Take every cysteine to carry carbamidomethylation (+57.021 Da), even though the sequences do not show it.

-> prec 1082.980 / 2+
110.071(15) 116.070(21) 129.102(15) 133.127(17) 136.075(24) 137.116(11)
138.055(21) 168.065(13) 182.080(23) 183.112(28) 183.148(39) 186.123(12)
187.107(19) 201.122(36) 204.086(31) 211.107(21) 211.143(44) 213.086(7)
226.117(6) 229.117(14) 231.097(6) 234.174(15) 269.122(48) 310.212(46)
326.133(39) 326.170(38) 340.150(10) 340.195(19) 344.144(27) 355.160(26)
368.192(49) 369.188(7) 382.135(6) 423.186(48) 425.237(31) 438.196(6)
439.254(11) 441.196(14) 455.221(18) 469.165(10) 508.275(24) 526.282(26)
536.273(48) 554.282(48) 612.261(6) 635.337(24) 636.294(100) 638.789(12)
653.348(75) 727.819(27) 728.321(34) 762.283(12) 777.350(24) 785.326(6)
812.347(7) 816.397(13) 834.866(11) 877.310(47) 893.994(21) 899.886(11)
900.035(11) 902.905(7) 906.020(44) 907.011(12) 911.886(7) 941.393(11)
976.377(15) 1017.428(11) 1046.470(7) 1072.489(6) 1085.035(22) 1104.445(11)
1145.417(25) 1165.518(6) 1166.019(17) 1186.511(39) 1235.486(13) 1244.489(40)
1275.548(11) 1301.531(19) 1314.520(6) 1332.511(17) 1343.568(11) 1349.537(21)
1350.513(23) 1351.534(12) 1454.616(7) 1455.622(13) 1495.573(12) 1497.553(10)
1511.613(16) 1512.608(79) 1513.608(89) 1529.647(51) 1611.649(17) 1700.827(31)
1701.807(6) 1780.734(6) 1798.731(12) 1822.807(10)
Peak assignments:
y1: 182.08
y6: 636.29
y9: 1017.43
y10: 1104.45
y11: 1235.49
y12: 1349.54
y13: 1512.61
y14: 1611.65
b2: 229.12
b3: 344.14
b4: 441.20
b5: 554.28
b6: 653.35
b13: 1529.65
y12-NH3: 1332.51
y13-NH3: 1495.57
b2-H2O: 211.11
b3-H2O: 326.13
b4-H2O: 423.19
b5-H2O: 536.27
b6-H2O: 635.34
b16-NH3: 1780.73
a2: 201.12
a5: 526.28
int PGN: 269.12
int PLV: 310.21
int DPL: 326.17
int PGNV: 368.19
int HED: 382.14
int VDPL: 425.24
int PGNVS: 455.22
int SHED: 469.17
H immonium: 110.07
Y immonium: 136.08
y13 13C: 1513.61
Proposed sequence: EVDPLVYNMSHEDPGNVSY [confident]
Modified residues: none
Intensity explained: 52%
Backbone bonds with an ion: 11 of 18
Protein: 26S proteasome regulatory subunit 10B (PSMC6, P62333)
Observed mass: 2163.945 Da
Order taken from the database: E1-V2, H11-D13, P14-S18

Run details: Taxonomy: Homo sapiens. The sample: extract: whole proteome; method: triplex SILAC (light/medium/heavy), basic reversed-phase fractionation, Q Exactive; silac mix: light lenalidomide 1 uM, medium lenalidomide 10 uM, heavy DMSO; fraction: 16. The technique used to fragment the peptides was HCD.